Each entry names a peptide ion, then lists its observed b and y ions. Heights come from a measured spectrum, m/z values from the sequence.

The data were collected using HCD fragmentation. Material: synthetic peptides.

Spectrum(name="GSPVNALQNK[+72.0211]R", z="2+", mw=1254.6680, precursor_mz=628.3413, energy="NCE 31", peaks=[(145.061, 11.2, "b2"), (175.119, 58.1, "y1"), (242.114, 27.8, "b3"), (341.182, 6.9, "b4"), (375.235, 10.0, "y2"), (401.233, 18.8, "y6++"), (458.254, 2.9, "y7++"), (489.278, 20.8, "y3"), (526.262, 11.5, "b6"), (556.315, 46.8, "y9++"), (599.831, 3.0, "y10++"), (617.337, 51.3, "y4"), (639.346, 2.8, "b7"), (730.421, 51.0, "y5"), (801.458, 39.8, "y6"), (915.501, 100.0, "y7"), (1014.569, 15.3, "y8"), (1111.622, 12.4, "y9")])

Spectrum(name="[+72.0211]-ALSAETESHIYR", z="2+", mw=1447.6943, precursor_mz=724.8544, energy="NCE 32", peaks=[(144.066, 12.1, "b1"), (175.119, 91.3, "y1"), (257.150, 98.1, "b2"), (338.182, 62.4, "y2"), (344.182, 30.2, "b3"), (453.227, 3.7, "y7++"), (553.267, 26.0, "y9++"), (556.267, 1.8, "b10++"), (588.325, 21.0, "y4"), (596.783, 16.9, "y10++"), (645.309, 7.3, "b6"), (653.325, 4.0, "y11++"), (675.357, 46.3, "y5"), (804.400, 41.2, "y6"), (905.448, 55.6, "y7"), (998.443, 26.3, "b9"), (1034.490, 100.0, "y8"), (1105.527, 38.3, "y9"), (1111.527, 4.1, "b10"), (1192.559, 50.9, "y10"), (1274.590, 2.8, "b11")])

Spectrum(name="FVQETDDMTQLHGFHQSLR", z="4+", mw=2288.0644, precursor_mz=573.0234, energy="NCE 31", peaks=[(175.119, 100.0, "y1"), (214.122, 4.5, "y5+++"), (247.144, 16.6, "b2"), (288.203, 55.5, "y2"), (320.680, 3.6, "y5++"), (375.235, 13.7, "y3"), (408.220, 2.3, "y10+++"), (422.725, 7.1, "y7++"), (441.902, 2.4, "y11+++"), (485.582, 4.4, "y12+++"), (491.254, 15.5, "y8++"), (503.294, 8.3, "y4"), (523.925, 3.1, "y13+++"), (547.796, 14.9, "y9++"), (562.267, 3.6, "y14+++"), (605.293, 1.7, "b5"), (611.826, 9.6, "y10++"), (640.353, 10.2, "y5"), (662.349, 34.3, "y11++"), (681.650, 2.0, "y17+++"), (720.320, 6.5, "b6"), (727.870, 7.4, "y12++"), (785.383, 23.6, "y13++"), (835.347, 0.9, "b7"), (842.897, 8.0, "y14++"), (844.442, 15.6, "y7"), (893.420, 11.5, "y15++"), (966.387, 0.4, "b8"), (981.501, 9.1, "y8"), (1094.585, 6.2, "y9")])

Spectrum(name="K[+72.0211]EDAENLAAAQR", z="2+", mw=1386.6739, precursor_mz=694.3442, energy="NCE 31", peaks=[(175.119, 38.1, "y1"), (303.178, 19.1, "y2"), (330.166, 41.6, "b2"), (374.215, 29.7, "y3"), (445.193, 46.2, "b3"), (445.252, 34.4, "y4"), (472.251, 2.1, "y9++"), (516.230, 8.4, "b4"), (516.289, 63.0, "y5"), (594.286, 7.5, "y11++"), (629.373, 27.7, "y6"), (645.273, 6.8, "b5"), (743.416, 46.9, "y7"), (759.316, 5.1, "b6"), (872.458, 51.4, "y8"), (943.496, 43.6, "y9"), (1014.474, 1.8, "b9"), (1058.522, 100.0, "y10"), (1187.565, 26.3, "y11")])

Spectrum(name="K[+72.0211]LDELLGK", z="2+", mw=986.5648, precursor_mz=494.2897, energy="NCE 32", peaks=[(147.113, 38.0, "y1"), (204.134, 82.5, "y2"), (314.207, 27.2, "b2"), (317.218, 29.3, "y3"), (337.690, 0.5, "y6++"), (421.237, 3.5, "b7++"), (429.234, 15.1, "b3"), (430.302, 11.9, "y4"), (558.277, 17.4, "b4"), (559.345, 17.3, "y5"), (671.361, 9.3, "b5"), (674.372, 100.0, "y6"), (784.445, 0.2, "b6"), (787.456, 46.3, "y7")])

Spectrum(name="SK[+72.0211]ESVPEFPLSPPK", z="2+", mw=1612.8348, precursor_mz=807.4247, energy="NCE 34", peaks=[(147.113, 18.0, "y1"), (244.166, 10.7, "y2"), (288.155, 61.5, "b2"), (341.218, 72.1, "y3"), (417.198, 37.1, "b3"), (428.250, 11.5, "y4"), (504.230, 11.7, "b4"), (506.279, 1.7, "y9++"), (638.387, 27.5, "y6"), (785.456, 15.3, "y7"), (1011.551, 100.0, "y9"), (1110.619, 6.4, "y10"), (1197.651, 15.6, "y11"), (1326.694, 13.1, "y12")])

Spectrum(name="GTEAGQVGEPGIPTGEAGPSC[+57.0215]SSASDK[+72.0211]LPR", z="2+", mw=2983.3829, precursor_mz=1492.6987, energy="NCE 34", peaks=[(159.076, 5.9, "b2"), (175.119, 20.9, "y1"), (272.172, 65.1, "y2"), (288.119, 8.3, "b3"), (359.156, 18.2, "b4"), (385.256, 18.1, "y3"), (544.236, 21.1, "b6"), (585.372, 100.0, "y4"), (643.305, 26.2, "b7"), (787.431, 21.6, "y6"), (829.369, 34.2, "b9"), (858.468, 18.8, "y7"), (983.443, 10.0, "b11"), (1032.532, 27.1, "y9"), (1096.527, 50.0, "b12"), (1433.669, 33.3, "y13")])

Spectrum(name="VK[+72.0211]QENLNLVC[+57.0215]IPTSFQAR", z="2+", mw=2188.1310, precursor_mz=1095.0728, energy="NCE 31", peaks=[(175.119, 26.7, "y1"), (246.156, 10.0, "y2"), (300.192, 58.2, "b2"), (428.250, 16.5, "b3"), (521.283, 1.9, "y4"), (557.293, 19.7, "b4"), (608.315, 4.2, "y5"), (671.336, 7.3, "b5"), (692.369, 2.9, "b11++"), (709.363, 12.8, "y6"), (784.420, 6.9, "b6"), (806.416, 100.0, "y7"), (834.935, 100.0, "b14++"), (898.463, 4.0, "b7"), (908.469, 1.0, "b15++"), (1011.547, 6.2, "b8"), (1079.530, 4.2, "y9"), (1110.615, 4.0, "b9"), (1178.599, 3.0, "y10"), (1518.810, 4.4, "y13"), (1632.853, 2.2, "y14"), (1815.931, 0.9, "b15")])

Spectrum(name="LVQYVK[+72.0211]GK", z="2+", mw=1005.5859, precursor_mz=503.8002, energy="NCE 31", peaks=[(147.113, 12.1, "y1"), (204.134, 1.1, "y2"), (213.160, 15.3, "b2"), (341.218, 1.0, "b3"), (402.237, 0.1, "b6++"), (404.250, 3.1, "y3"), (430.747, 0.2, "b7++"), (503.319, 2.7, "y4"), (504.282, 100.0, "b4"), (603.350, 0.1, "b5"), (666.382, 2.0, "y5"), (893.509, 1.0, "y7")])

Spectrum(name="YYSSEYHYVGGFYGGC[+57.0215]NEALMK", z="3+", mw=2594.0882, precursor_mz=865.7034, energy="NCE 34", peaks=[(147.113, 68.5, "y1"), (278.153, 35.3, "y2"), (327.134, 35.7, "b2"), (391.237, 19.1, "y3"), (462.274, 37.5, "y4"), (591.317, 15.8, "y5"), (705.360, 22.1, "y6"), (865.860, 33.9, "b15++"), (930.363, 31.1, "b7"), (979.434, 100.0, "y9"), (1142.497, 43.5, "y10"), (1192.495, 24.0, "b9"), (1306.537, 31.6, "b11"), (1403.608, 49.8, "y13"), (1453.606, 21.9, "b12"), (1502.677, 25.1, "y14")])

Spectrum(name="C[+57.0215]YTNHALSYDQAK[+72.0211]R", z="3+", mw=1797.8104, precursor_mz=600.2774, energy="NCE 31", peaks=[(175.119, 100.0, "y1"), (375.235, 18.0, "y2"), (430.690, 6.4, "b7++"), (446.272, 12.2, "y3"), (555.737, 3.5, "b9++"), (562.291, 10.1, "y9++"), (574.331, 39.1, "y4"), (630.820, 17.8, "y10++"), (687.842, 7.5, "y11++"), (689.358, 41.8, "y5"), (852.421, 7.1, "y6"), (860.372, 3.5, "b7"), (939.453, 38.0, "y7"), (1052.537, 6.6, "y8"), (1123.574, 16.9, "y9"), (1260.633, 3.2, "y10")])

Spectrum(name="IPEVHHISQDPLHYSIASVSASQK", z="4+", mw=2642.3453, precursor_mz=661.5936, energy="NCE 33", peaks=[(147.113, 26.8, "y1"), (181.605, 12.3, "y3++"), (211.144, 15.5, "b2"), (260.640, 2.9, "y5++"), (275.171, 27.3, "y2"), (340.187, 6.1, "b3"), (357.190, 21.8, "b6++"), (362.203, 38.9, "y3"), (386.196, 3.1, "b10+++"), (413.732, 3.8, "b7++"), (433.241, 19.8, "y4"), (501.928, 4.9, "b13+++"), (520.273, 96.2, "y5"), (521.277, 19.1, "b9++"), (556.283, 5.1, "b14+++"), (576.314, 12.0, "b5"), (578.791, 20.3, "b10++"), (585.293, 11.2, "b15+++"), (619.341, 21.6, "y6"), (622.988, 9.9, "b16+++"), (627.317, 37.4, "b11++"), (639.328, 49.7, "y12++"), (683.859, 7.0, "b12++"), (690.020, 7.3, "y19+++"), (706.373, 70.1, "y7"), (713.373, 45.1, "b6"), (735.706, 6.1, "y20+++"), (744.396, 57.1, "y14++"), (752.389, 12.0, "b13++"), (768.729, 9.6, "y21+++"), (777.410, 94.7, "y8"), (801.910, 7.3, "y15++"), (811.743, 20.7, "y22+++"), (844.094, 100.0, "y23+++"), (877.436, 19.7, "b15++"), (890.494, 37.2, "y9"), (909.455, 61.0, "y17++"), (933.979, 6.2, "b16++"), (965.997, 21.3, "y18++"), (977.526, 91.4, "y10"), (1034.526, 19.0, "y19++"), (1062.547, 5.4, "b19++"), (1103.056, 7.5, "y20++"), (1140.589, 76.1, "y11"), (1141.582, 42.5, "b21++"), (1156.575, 18.7, "b10"), (1253.627, 30.1, "b11"), (1277.648, 21.6, "y12"), (1487.785, 6.3, "y14")])

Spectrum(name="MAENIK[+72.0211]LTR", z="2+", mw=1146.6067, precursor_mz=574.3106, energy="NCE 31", peaks=[(175.119, 34.1, "y1"), (203.085, 74.0, "b2"), (276.167, 36.4, "y2"), (295.187, 3.3, "y4++"), (332.127, 17.4, "b3"), (351.729, 2.8, "y5++"), (380.189, 2.4, "b6++"), (389.251, 45.3, "y3"), (408.751, 2.4, "y6++"), (446.170, 15.7, "b4"), (473.272, 3.4, "y7++"), (487.255, 38.9, "b8++"), (508.790, 2.3, "y8++"), (559.254, 13.1, "b5"), (589.367, 100.0, "y4"), (702.451, 33.9, "y5"), (759.371, 4.5, "b6"), (816.494, 78.5, "y6"), (872.455, 0.2, "b7"), (945.536, 80.5, "y7"), (973.502, 1.3, "b8"), (1016.573, 50.3, "y8")])